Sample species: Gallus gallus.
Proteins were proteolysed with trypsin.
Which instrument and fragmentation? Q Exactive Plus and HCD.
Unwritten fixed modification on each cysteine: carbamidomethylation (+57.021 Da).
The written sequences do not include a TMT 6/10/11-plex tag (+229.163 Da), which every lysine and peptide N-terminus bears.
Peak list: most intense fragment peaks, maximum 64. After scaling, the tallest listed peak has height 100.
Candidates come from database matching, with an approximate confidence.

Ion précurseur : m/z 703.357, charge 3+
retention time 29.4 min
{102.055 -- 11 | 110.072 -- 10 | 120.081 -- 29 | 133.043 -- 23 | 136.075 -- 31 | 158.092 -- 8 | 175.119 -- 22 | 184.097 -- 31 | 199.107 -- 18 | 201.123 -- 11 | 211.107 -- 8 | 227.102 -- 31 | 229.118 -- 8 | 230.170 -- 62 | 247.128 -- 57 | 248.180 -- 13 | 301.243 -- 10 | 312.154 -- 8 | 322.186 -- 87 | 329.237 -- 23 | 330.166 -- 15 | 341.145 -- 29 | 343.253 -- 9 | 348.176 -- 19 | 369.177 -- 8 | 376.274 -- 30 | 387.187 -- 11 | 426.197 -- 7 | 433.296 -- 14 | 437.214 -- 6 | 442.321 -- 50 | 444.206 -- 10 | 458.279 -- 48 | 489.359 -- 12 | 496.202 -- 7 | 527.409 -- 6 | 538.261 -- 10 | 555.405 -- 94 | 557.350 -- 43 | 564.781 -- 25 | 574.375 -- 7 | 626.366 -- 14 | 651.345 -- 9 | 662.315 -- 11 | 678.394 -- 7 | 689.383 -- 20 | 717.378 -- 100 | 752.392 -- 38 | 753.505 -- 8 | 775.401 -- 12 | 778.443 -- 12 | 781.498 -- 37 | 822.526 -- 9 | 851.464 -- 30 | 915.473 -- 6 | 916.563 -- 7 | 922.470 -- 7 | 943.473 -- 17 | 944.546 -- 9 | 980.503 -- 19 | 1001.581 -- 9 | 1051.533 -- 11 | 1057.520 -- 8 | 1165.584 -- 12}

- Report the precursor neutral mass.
  Evaluating 3 × (m/z − 1.00728) gives 2107.049 Da.

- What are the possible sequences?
  IDVCPENAEVTLTDFR
How sure: secure

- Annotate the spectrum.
  102.055 [Imm-E], 120.081 [Imm-F], 133.043 [Imm-C(cam)], 158.092 [y1-NH3], 175.119 [y1], 230.170 [whole tag], 312.154 [EVT-H2O internal], 322.186 [y2], 330.166 [EVT internal], 341.145 [PEN internal], 343.253 [b1], 437.214 [y3], 458.279 [b2], 538.261 [y4], 557.350 [b3], 651.345 [y5], 689.383 [a4], 717.378 [b4], 752.392 [y6], 851.464 [y7], 915.473 [a6], 943.473 [b6], 980.503 [y8], 1051.533 [y9], 1057.520 [b7], 1165.584 [y10]